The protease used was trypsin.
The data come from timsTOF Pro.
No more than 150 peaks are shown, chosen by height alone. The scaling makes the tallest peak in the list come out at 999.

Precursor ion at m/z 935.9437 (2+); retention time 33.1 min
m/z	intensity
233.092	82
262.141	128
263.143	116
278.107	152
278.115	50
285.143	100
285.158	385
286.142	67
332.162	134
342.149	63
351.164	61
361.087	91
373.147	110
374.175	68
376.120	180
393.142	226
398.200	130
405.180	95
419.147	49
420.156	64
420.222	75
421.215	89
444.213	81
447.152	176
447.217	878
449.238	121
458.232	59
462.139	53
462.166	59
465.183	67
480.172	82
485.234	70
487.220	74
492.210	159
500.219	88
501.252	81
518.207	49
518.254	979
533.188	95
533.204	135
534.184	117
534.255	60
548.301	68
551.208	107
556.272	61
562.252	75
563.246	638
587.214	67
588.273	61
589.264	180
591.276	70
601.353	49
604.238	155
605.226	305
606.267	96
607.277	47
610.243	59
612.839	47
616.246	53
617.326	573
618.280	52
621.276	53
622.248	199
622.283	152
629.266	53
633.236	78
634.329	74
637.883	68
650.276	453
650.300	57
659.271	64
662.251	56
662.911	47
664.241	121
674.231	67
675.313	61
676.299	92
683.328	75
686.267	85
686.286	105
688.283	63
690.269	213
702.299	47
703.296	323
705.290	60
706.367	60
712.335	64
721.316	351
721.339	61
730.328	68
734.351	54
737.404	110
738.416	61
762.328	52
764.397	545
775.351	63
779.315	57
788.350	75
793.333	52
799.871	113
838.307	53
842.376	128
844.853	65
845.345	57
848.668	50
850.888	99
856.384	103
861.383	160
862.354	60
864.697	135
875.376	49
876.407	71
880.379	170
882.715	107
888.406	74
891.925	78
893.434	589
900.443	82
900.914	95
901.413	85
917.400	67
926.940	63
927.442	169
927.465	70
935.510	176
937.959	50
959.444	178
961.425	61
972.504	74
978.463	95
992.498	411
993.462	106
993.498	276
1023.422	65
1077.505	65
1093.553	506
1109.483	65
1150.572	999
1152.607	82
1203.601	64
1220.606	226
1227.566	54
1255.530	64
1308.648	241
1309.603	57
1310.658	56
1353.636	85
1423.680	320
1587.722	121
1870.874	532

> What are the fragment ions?
262.141 [y2] | 447.217 [y4] | 518.254 [y5] | 617.326 [y6] | 764.397 [y7] | 893.434 [y8] | 992.498 [y9] | 1093.553 [y10] | 1150.572 [y11] | 1308.648 [y13] | 1423.680 [y14] | 712.335 [y14^2] | 850.888 [y16^2] | 900.443 [y17^2] | 285.158 [b3] | 563.246 [b5] | 650.276 [b6] | 721.316 [b7] | 978.463 [b10] | 1353.636 [b13] | 876.407 [y8-NH3] | 1203.601 [y12-H2O] | 842.376 [y16-NH3^2] | 891.925 [y17-NH3^2] | 703.296 [b7-H2O] | 861.383 [b9-H2O] | 862.354 [b9-NH3] | 961.425 [b10-NH3] | 622.283 [a6] | 926.940 [p-H2O^2] | 927.442 [p-NH3^2] | 1870.874 [p] | 278.115 [internal NY] | 393.142 [internal NYD] | 480.172 [internal NYDS] | 492.210 [internal VNYD] | 993.498 [y9 isotope]

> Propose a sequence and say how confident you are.
AVNYDSAGTVEFVAGQDK
How sure: 0.99

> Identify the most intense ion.
Ion y11 is the peak at m/z 1150.572: the last 11 residues (GTVEFVAGQDK), charge 1+.